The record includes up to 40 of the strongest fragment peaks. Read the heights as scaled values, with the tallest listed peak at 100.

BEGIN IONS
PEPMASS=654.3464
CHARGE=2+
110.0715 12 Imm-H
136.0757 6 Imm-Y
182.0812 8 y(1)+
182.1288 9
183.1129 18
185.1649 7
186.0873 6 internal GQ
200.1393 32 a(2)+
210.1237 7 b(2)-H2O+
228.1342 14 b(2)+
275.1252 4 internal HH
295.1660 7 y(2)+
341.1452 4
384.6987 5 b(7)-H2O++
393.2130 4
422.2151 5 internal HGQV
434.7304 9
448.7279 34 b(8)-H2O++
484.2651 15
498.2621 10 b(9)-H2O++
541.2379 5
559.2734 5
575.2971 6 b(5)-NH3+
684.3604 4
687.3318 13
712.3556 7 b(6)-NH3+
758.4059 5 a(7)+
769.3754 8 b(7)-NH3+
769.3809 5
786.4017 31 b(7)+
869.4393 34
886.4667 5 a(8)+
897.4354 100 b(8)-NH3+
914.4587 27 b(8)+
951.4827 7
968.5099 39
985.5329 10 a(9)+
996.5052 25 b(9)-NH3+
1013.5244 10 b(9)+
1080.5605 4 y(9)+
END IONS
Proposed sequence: QVVQHHGQVIY
Confidence in the match: secure, 99%
Molecular formula: C59H90N18O16
Error: +0.0 ppm
Explained intensity: 68%
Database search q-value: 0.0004
Order not fixed by the main ion series: Q1-V2, V3-G7

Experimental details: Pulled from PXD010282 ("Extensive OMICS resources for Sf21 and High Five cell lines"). Organisms in this study: Spodoptera frugiperda and Trichoplusia ni. The sample: strain: Sf21; material: cells; extract: tryptic peptides, high pH reversed-phase prefractionated; method: MaxQuant Andromeda peak list, HCD FTMS. Cleavage enzyme: trypsin. Peaks come from MaxQuant's processed lists, in which most multiply charged fragments are given as 1+.